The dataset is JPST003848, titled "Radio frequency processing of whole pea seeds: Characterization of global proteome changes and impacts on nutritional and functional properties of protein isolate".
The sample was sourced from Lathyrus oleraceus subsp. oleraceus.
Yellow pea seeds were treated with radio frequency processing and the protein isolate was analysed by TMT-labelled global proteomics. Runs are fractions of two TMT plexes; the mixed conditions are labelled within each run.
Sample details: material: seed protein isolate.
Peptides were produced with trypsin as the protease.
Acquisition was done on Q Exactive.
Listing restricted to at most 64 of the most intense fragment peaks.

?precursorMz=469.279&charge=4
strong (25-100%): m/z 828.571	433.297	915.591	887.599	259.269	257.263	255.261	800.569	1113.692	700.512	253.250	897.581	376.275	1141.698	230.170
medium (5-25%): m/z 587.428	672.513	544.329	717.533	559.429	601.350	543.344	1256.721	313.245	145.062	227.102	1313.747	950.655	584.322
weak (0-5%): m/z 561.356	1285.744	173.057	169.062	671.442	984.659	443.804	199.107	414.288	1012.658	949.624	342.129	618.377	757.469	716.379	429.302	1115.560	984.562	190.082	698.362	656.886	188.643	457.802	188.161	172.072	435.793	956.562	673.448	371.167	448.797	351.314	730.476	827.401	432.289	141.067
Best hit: [TMT6plex]-K[TMT6plex]LQSPEDGQGK[TMT6plex]
Match confidence: confident
Not ruled out: -
Mods: a TMT 6/10/11-plex tag on the N-terminus, a TMT 6/10/11-plex tag on K1 and a TMT 6/10/11-plex tag on K11; Formula: C73[13C]12H143N18[15N]3O25; Calculated mass: 1873.0878 Da; Matched intensity: 51%; Cleavages seen: 9 of 10; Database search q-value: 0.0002; Order not fixed by the main ion series: S4-P5
Peak identities:
376.275,y1
188.643,y1 2+
433.297,y2
561.356,y3
618.377,y4
587.428,b1
700.512,b2
828.571,b3
1012.658,b5
1141.698,b6
1256.721,b7
1313.747,b8
543.344,y3-H2O
544.329,y3-NH3
601.350,y4-NH3
716.379,y5-NH3
559.429,a1
672.513,a2
800.569,a3
984.659,a5
1285.744,a8
145.062,int(DG-CO)
173.057,int(DG)
199.107,int(PE-CO)
227.102,int(PE)
342.129,int(PED)
230.170,whole tag